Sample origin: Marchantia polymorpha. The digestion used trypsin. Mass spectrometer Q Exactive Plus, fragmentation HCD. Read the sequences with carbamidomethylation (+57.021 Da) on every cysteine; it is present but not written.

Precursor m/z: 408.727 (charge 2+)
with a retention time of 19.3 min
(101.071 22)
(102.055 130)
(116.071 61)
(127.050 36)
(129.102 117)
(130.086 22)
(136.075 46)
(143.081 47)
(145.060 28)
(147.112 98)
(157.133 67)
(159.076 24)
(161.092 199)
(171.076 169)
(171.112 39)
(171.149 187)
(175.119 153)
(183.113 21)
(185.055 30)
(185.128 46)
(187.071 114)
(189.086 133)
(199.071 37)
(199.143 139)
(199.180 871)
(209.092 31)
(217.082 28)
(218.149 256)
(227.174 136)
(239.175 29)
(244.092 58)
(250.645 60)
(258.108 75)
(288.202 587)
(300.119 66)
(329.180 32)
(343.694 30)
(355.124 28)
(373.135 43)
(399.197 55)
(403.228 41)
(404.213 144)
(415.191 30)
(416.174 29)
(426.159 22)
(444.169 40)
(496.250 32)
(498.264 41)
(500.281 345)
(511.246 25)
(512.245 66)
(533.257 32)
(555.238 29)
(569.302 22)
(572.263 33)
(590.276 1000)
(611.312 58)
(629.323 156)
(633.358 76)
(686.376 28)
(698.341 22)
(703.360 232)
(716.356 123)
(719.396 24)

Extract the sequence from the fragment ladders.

With a charge of 2+, the precursor at m/z 408.727 amounts to 815.439 Da as a neutral molecule.

y-ion series, C-terminus onward, starting at 19.018 (water plus a proton):
y1 147.112: +128.094 = K
y2 218.149: +71.037 = A
y ion 404.213: +186.064 = maybe W, or A + D, or E + G; order not shown
y ion 533.257: +129.044 = E
y ion 590.276: +57.019 = G
y ion 703.360: +113.084 = L/I
From the last y ion up to MH+: 113.09 = L/I

Result: LLGE[186.064 Da]AK, incomplete where a mass is shown. Mass does not tell L from I, so L stands for either.

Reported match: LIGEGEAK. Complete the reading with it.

The gap of 186.064 is GE, calculated 186.064.
Whole peptide: calculated 815.439 Da, measured 815.439.

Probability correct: 99%
Peak labels:
m/z 147.112: y1
m/z 218.149: y2
m/z 404.213: y4
m/z 533.257: y5
m/z 590.276: y6
m/z 703.360: y7
m/z 227.174: b2
m/z 129.102: y1-18
m/z 130.086: y1-17
m/z 329.180: y3-18
m/z 572.263: y6-18
m/z 199.180: a2
m/z 159.076: internal-GE-28
m/z 171.112: internal-IG
m/z 187.071: internal-GE
m/z 244.092: internal-GEG
m/z 258.108: internal-GEA
m/z 373.135: internal-GEGE
m/z 102.055: imm E
Another precursor seems to contribute: TSEPDLR [z=2] - y1 175.119, b2 189.086, y2 288.202, y3 403.228, y4 500.281, y5 629.323, y6 716.356